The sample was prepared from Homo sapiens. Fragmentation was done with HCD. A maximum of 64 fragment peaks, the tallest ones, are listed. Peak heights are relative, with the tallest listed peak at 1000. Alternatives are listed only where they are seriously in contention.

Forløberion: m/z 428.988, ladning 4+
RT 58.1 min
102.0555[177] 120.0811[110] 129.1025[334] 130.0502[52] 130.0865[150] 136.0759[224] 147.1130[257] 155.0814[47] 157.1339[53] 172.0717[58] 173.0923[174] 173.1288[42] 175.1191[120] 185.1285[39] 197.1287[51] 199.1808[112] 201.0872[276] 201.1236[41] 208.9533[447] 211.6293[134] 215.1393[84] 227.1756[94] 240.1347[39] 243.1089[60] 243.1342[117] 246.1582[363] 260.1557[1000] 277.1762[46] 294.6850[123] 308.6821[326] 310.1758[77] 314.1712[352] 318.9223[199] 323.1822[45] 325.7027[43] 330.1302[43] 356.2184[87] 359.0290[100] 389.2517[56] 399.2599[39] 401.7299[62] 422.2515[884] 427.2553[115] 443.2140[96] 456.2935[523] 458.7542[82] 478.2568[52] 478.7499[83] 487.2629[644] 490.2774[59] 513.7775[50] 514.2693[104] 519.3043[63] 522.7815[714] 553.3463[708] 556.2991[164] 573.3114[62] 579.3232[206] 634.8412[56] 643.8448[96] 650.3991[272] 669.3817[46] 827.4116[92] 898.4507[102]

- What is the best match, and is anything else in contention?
  - AEILELAGNAARDNKK	near certain, 99%

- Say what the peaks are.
  102.0555: E immonium
129.1025: y(1)-H2O
130.0865: y(1)-NH3
147.1130: y(1)
173.0923: a(2)
201.0872: b(2)
243.1089: internal-AGN
314.1712: b(3)
356.2184: internal-EIL
389.2517: y(3)
399.2599: a(4)
401.7299: y(7) 2+
427.2553: b(4)
458.7542: y(8) 2+
478.2568: y(9)-H2O 2+
478.7499: y(9)-NH3 2+
487.2629: y(9) 2+
513.7775: y(10)-H2O 2+
514.2693: y(10)-NH3 2+
522.7815: y(10) 2+
556.2991: b(5)
579.3232: y(11) 2+
634.8412: y(12)-H2O 2+
643.8448: y(12) 2+
669.3817: b(6)

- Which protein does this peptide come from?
  Histone H2A type 1-B/E (H2AC4, P04908), residues 61 to 76; the same sequence is also encoded elsewhere (other genes: 13).

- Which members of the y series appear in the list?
  y1, y3, y7, y8, y9, y10, y11 and y12.

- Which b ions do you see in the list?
  b2, b3, b4, b5 and b6.

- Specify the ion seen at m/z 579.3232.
  m/z 579.3232 is y(11) 2+: the last 11 residues (LAGNAARDNKK), charge 2+.